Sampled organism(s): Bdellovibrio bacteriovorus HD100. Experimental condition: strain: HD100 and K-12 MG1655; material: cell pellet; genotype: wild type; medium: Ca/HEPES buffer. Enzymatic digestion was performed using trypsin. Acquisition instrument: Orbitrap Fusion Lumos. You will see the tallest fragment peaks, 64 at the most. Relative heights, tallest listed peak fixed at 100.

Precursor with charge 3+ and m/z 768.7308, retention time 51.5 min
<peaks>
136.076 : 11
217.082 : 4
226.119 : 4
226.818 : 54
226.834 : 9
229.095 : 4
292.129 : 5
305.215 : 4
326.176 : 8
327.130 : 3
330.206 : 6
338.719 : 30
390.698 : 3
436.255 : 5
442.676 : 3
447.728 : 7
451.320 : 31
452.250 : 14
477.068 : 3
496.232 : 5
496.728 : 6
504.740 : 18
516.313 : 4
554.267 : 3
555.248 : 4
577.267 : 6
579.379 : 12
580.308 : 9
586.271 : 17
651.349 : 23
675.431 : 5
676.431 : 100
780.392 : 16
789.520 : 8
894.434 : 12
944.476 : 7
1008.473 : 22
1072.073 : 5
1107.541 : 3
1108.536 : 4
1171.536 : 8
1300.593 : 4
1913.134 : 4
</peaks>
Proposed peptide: (+304.21)-M(+15.99)QAENNYQSELPQK(+304.21)
Estimated probability: 65%
Also possible: (+304.21)-M(+15.99)QAENNYQSEIPQK(+304.21) - 35%
Observed mass: 2303.171 Da
Peak annotations under the best match:
136.08 imm. Y
217.08 internal SE
226.12 internal PQ
229.10 internal NN
292.13 internal YQ
305.22 tag ion
330.21 y3-NH3++
338.72 y3++
451.32 y1+
452.25 b1+
516.31 b2-CH4SO+
579.38 y2+
580.31 b2+
651.35 b3+
676.43 y3+
780.39 b4+
789.52 y4+
894.43 b5+
944.48 b6-CH4SO+
1008.47 b6+
1107.54 b7-CH4SO+
1108.54 b7-CH4SO+ isotope
1171.54 b7+